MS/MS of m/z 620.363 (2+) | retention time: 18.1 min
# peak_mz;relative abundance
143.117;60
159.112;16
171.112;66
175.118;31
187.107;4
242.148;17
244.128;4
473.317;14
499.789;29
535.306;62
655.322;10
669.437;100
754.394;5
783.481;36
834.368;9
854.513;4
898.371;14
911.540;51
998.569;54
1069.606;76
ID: AVAAGSNPVGLKR
Estimated confidence: near certain, 99%
Next best: none found
Modified residues: none
Molecular formula: C53H94N18O16
Calculated mass: 1238.7095 Da
Matched intensity: 82%
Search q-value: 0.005
Matched peaks: 143.117 a2+, 171.112 b2+, 175.118 y1+, 242.148 b3+, 473.317 y4+, 499.789 y10++, 535.306 y11++, 669.437 y6+, 783.481 y7+, 998.569 y10+, 1069.606 y11+

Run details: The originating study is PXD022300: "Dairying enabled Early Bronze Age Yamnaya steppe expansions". Experimental condition: organism: Homo sapiens; material: dental calculus (ancient). For digestion, trypsin was used. MS instrument: Q Exactive HF.